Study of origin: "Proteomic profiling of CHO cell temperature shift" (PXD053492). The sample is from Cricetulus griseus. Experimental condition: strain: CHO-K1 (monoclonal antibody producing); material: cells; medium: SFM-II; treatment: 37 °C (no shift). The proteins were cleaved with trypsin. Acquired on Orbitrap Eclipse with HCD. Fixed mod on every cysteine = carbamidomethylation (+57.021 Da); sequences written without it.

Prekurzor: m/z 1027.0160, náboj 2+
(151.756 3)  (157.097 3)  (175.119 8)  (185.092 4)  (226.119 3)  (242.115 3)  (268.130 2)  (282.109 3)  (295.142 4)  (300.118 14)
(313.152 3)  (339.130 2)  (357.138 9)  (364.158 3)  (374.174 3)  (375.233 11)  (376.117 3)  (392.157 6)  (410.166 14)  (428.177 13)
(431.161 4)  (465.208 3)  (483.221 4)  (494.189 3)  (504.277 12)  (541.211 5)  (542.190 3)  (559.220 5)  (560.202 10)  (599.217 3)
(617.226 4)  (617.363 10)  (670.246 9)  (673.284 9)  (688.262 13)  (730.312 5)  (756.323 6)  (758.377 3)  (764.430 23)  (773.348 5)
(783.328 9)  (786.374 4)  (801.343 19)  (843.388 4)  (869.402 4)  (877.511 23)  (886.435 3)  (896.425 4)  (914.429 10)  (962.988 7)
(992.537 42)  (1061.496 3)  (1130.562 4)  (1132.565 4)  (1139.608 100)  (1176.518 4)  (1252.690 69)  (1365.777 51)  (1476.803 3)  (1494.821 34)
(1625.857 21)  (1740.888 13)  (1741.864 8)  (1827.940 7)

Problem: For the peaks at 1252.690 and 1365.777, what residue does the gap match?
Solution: Gap of 113.087 observed, consistent with residue mass 113.084 for leucine or isoleucine (L/I).

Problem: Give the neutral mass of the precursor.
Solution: It is 2052.017 Da, since (m/z − 1.00728) × 2 gives that value.

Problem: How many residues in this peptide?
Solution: 18 residues.

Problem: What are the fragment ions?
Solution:
175.12  y1
375.23  y3
504.28  y4
617.36  y5
764.43  y6
877.51  y7
992.54  y8
1139.61  y9
1252.69  y10
1365.78  y11
1494.82  y12
1625.86  y13
1740.89  y14
962.99  y16++
226.12  b3
313.15  b4
428.18  b5
559.22  b6
688.26  b7
801.34  b8
914.43  b9
1061.50  b10
1176.52  b11
1476.80  y12-H2O
295.14  b4-H2O
410.17  b5-H2O
541.21  b6-H2O
670.25  b7-H2O
783.33  b8-H2O
896.43  b9-H2O
773.35  a8
886.44  a9
157.10  int. PS-CO
185.09  int. PS
242.12  int. GPS
282.11  int. PSD-H2O
300.12  int. PSD
357.14  int. GPSD
374.17  int. MEL
376.12  int. DME
431.16  int. PSDM
560.20  int. PSDME
673.28  int. PSDMEL

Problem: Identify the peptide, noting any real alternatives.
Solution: AGPSDMELLFDIFLETVR
Reliability: secure